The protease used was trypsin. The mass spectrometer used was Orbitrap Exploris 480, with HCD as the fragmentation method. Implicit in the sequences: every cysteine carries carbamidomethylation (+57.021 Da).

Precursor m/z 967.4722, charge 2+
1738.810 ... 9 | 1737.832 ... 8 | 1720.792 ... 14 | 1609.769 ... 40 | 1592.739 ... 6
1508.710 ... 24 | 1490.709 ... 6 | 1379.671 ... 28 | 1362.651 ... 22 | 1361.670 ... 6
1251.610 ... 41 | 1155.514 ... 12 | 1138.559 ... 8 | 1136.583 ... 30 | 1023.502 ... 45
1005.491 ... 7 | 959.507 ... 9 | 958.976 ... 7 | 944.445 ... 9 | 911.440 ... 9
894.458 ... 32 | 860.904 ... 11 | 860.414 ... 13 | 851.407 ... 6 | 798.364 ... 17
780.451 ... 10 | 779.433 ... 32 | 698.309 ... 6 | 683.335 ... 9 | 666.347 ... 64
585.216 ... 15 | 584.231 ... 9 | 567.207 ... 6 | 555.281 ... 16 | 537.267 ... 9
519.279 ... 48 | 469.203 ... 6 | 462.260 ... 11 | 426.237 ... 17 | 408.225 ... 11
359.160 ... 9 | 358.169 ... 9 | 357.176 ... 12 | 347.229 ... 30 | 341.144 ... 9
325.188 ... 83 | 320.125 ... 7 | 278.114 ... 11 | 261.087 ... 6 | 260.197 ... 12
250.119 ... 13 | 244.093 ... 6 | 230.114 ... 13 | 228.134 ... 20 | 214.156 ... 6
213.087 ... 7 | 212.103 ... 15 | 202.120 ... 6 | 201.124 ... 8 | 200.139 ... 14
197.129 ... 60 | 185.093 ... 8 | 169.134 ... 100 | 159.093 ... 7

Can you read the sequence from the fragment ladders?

A neutral mass of 1932.930 Da follows from the precursor at m/z 967.4722 with charge 2+.

From a start of water plus a proton (19.018), the y ions read from the C-terminal end:
y2 260.197: +241.179 = tentatively K + L/I, order unknown
y3 347.229: +87.032 = S
y4 462.260: +115.031 = D
y5 519.279: +57.019 = G
y6 666.347: +147.068 = F
y7 779.433: +113.086 = L/I
y8 894.458: +115.025 = D
y9 1023.502: +129.044 = E
y10 1136.583: +113.081 = L/I
y11 1251.610: +115.027 = D
y12 1379.671: +128.061 = Q
y13 1508.710: +129.039 = E
y14 1609.769: +101.059 = T
y15 1737.832: +128.063 = Q
From the end of the y ladder to the whole peptide (MH+): 196.11 = tentatively P + V, order unknown

b ions in order from the N-terminus, measured from a proton (1.007):
b2 197.129: +196.122 = tentatively P + V, order unknown
b3 325.188: +128.059 = Q
b4 426.237: +101.049 = T
b5 555.281: +129.044 = E
b6 683.335: +128.054 = Q
b7 798.364: +115.029 = D
b8 911.440: +113.076 = L/I
b10 1155.514: +244.074 = tentatively D + E, or M(+15.99) + P, order unknown

Putting the steps together: <gap 196.122>QTEQDLEDLFGDS<gap 241.179>. This is not a full sequence. Mass does not tell L from I, so L stands for either.

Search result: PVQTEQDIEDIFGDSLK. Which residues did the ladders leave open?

196.122 = PV (calculated 196.121)
241.179 = LK (calculated 241.179)
Its calculated mass is 1932.932 Da, and the precursor gives 1932.930.

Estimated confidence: 99%
Peak identities: a(2) 169.134 | b(2) 197.129 | internal VQ-CO 200.139 | internal SL 201.124 | internal QT-CO 202.120 | internal QT-H2O 212.103 | internal VQ 228.134 | internal QT 230.114 | internal QD 244.093 | y(2) 260.197 | internal FGD 320.125 | b(3) 325.188 | y(3) 347.229 | internal QDI 357.176 | b(4)-H2O 408.225 | b(4) 426.237 | y(4) 462.260 | y(5) 519.279 | b(5)-H2O 537.267 | b(5) 555.281 | y(6) 666.347 | b(6) 683.335 | y(7) 779.433 | b(7) 798.364 | y(15)-H2O 2+ 860.414 | y(15)-NH3 2+ 860.904 | y(8) 894.458 | b(8) 911.440 | y(9)-H2O 1005.491 | y(9) 1023.502 | y(10) 1136.583 | b(10) 1155.514 | y(11) 1251.610 | y(12)-H2O 1361.670 | y(12)-NH3 1362.651 | y(12) 1379.671 | y(13)-H2O 1490.709 | y(13) 1508.710 | y(14)-NH3 1592.739 | y(14) 1609.769 | y(15)-NH3 1720.792 | y(15) 1737.832